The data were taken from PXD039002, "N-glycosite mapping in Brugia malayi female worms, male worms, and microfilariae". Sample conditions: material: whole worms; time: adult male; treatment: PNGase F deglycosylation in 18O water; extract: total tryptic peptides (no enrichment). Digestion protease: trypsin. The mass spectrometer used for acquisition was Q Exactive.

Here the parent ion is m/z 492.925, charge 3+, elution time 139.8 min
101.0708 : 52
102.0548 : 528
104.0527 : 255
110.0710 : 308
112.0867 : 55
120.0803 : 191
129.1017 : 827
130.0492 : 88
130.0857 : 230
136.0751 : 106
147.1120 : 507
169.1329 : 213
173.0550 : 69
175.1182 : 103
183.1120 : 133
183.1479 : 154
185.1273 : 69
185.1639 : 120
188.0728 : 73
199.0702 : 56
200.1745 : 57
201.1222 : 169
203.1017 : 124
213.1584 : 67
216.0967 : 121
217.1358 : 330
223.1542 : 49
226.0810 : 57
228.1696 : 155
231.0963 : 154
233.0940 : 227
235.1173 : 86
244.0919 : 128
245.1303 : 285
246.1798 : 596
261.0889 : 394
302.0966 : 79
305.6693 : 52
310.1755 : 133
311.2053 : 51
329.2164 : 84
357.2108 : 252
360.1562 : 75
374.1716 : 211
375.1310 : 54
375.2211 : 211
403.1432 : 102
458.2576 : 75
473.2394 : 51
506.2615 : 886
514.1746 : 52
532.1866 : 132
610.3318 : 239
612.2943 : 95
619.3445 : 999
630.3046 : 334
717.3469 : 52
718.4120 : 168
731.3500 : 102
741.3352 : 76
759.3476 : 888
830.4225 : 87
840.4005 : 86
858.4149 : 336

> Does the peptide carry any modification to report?
None to report.

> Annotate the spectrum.
y1 +K 147.1120
y2 +V 246.1798
y3 +E 375.2211
y4 +M 506.2615
y5 +I 619.3445
y5++ 310.1755
y6 +V 718.4120
b2 +KV 228.1696
b3 +T 329.2164
b4 +E 458.2576
b6 +GD 630.3046
b7 +E 759.3476
b8 +V 858.4149
y1-H2O 129.1017
y1-NH3 130.0857
y3-H2O 357.2108
y7-NH3 830.4225
b3-H2O 311.2053
b6-H2O 612.2943
b7-H2O 741.3352
b8-H2O 840.4005
a2 200.1745
a7 731.3500
internal GD 173.0550
internal VT-H2O 183.1120
internal VI-CO 185.1639
internal VT 201.1222
internal TE-CO 203.1017
internal VI 213.1584
internal IM-CO 217.1358
internal TE 231.0963
internal ME-CO 233.0940
internal IM 245.1303
internal ME 261.0889
internal EGD 302.0966
internal MEV 360.1562
internal IME 374.1716
internal TEGD 403.1432
internal EVIM 473.2394
Imm-E 102.0548
Imm-M 104.0527

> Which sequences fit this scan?
KVTEGDEVIMEVK, high

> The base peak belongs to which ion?
m/z 619.3445 corresponds to y5, i.e. the last 5 residues (IMEVK), charge 1+.

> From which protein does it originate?
Immunoglobulin I-set domain containing protein (Bm2092, A0A4E9FFJ6), residues 2555 to 2567 (not unique: other genes encoding it, 1).

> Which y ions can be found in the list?
y1, y2, y3, y4, y5 and y6.